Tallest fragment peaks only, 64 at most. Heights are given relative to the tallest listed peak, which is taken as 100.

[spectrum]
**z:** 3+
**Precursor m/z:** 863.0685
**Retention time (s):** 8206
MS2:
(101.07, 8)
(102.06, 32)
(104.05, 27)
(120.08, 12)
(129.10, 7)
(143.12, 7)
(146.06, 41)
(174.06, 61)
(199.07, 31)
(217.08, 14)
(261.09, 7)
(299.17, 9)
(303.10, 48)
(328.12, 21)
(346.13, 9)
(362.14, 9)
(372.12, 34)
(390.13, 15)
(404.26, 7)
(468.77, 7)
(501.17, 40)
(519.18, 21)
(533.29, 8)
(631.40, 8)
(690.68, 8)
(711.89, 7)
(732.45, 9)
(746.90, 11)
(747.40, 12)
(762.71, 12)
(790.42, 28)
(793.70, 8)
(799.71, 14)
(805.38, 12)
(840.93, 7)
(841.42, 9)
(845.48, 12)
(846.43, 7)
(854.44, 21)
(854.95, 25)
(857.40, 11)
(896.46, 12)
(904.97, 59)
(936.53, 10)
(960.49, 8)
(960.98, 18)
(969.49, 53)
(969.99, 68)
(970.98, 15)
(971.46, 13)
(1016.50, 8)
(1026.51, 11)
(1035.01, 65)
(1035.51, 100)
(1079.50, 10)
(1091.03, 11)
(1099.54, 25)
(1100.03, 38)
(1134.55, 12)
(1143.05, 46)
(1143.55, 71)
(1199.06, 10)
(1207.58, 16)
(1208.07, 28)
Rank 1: [Acetyl]-MESEMETQSARAEEGFTQVTRK (prob. 99%)
Modifications: acetylation on the N-terminus; Calculated mass: 2586.1690 Da; Precursor error: +5.7 ppm; Species: Homo sapiens; Order taken from the database: A10-E13, G15-F16, Q18-V19, T20-K22
Peak assignments: immonium Q at 101.07; immonium E at 102.06; immonium M at 104.05; immonium F at 120.08; y1-H2O at 129.10; a1 at 146.06; b1 at 174.06; ES-H2O internal at 199.07; ES internal at 217.08; EM internal at 261.09; b2 at 303.10; ESE-H2O internal at 328.12; ESE internal at 346.13; a3 at 362.14; b3-H2O at 372.12; b3 at 390.13; y3 at 404.26; y8^2 at 468.77; b4-H2O at 501.17; b4 at 519.18; y9^2 at 533.29; y5 at 631.40; y6 at 732.45; y13^2 at 746.90; y13^2 M+1 at 747.40; y14^2 at 790.42; y21^3 at 805.38; y15^2 at 854.44; y15^2 M+1 at 854.95; prec-NH3^3 at 857.40; y16-NH3^2 at 896.46; y16^2 at 904.97; y8 at 936.53; y17-H2O^2 at 960.49; y17-NH3^2 at 960.98; y17^2 at 969.49; y17^2 M+1 at 969.99; y18-NH3^2 at 1026.51; y18^2 at 1035.01; y18^2 M+1 at 1035.51; y19-NH3^2 at 1091.03; y19^2 at 1099.54; y19^2 M+1 at 1100.03; y20^2 at 1143.05; y20^2 M+1 at 1143.55; y21-NH3^2 at 1199.06; y21^2 at 1207.58; y21^2 M+1 at 1208.07

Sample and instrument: The sample was taken from Homo sapiens. Protein cleavage by trypsin. Method used for fragmentation: HCD.